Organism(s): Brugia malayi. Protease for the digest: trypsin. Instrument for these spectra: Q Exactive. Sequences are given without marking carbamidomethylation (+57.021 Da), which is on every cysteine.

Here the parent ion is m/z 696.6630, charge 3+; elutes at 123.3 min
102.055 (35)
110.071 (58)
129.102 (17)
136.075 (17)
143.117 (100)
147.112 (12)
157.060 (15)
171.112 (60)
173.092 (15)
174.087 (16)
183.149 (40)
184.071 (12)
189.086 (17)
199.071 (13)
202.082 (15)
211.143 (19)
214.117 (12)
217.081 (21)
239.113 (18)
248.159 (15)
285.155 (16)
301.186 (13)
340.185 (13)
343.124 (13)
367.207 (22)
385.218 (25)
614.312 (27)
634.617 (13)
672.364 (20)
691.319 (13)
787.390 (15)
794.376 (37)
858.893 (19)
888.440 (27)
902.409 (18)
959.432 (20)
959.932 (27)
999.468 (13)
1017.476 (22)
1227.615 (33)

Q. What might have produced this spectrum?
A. AVNSEGSSEPLETDSSIHTK (99%)

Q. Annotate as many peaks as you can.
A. imm. E = 102.055, imm. H = 110.071, y1-18 = 129.102, a2 = 143.117, y1 = 147.112, b2 = 171.112, int. NS-28 = 174.087, int. PL-28 = 183.149, int. NS-18 = 184.071, int. SE-28 = 189.086, int. SE-18 = 199.071, int. NS = 202.082, int. PL = 211.143, int. VN = 214.117, int. SE = 217.081, int. HT = 239.113, y2 = 248.159, b3 = 285.155, int. EPL = 340.185, y3-18 = 367.207, y3 = 385.218, y11^2 = 614.312, y6 = 672.364, y7 = 787.390, y15^2 = 794.376, y16^2 = 858.893, y8 = 888.440, y17^2 = 902.409, y18^2 = 959.432, y18^2 M+1 = 959.932, y9-18 = 999.468, y9 = 1017.476, y11 = 1227.615